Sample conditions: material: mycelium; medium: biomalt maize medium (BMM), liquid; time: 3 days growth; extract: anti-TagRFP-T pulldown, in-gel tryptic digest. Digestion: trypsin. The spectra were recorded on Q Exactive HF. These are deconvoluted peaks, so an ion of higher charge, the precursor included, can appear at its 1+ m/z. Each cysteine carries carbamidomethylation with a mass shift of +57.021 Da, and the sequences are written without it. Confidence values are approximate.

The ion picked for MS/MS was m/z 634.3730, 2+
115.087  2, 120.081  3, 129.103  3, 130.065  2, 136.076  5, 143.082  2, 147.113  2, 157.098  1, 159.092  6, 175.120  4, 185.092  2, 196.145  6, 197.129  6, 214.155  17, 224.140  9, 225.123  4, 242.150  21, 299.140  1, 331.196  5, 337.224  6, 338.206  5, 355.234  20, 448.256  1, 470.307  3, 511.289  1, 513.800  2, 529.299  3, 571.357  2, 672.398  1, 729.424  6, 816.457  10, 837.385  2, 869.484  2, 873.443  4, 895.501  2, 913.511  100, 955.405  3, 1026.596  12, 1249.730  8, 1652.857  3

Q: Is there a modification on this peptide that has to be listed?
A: No, none.

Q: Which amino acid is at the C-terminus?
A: Arginine [R].

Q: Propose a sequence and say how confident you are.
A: QLLPSGTTPVVR
Reliability: 99%

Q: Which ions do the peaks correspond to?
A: 157.098: internal PS-28; 175.120: y1; 185.092: internal PS; 197.129: internal PV; 214.155: a2; 224.140: b2-18; 225.123: b2-17; 242.150: b2; 337.224: b3-18; 338.206: b3-17; 355.234: b3; 448.256: y9-18^2+; 470.307: y4; 513.800: y10^2+; 571.357: y5; 672.398: y6; 729.424: y7; 816.457: y8; 913.511: y9; 1026.596: y10

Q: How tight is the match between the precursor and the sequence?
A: The m/z should be 634.3721 in theory, so the error is +1.5 ppm.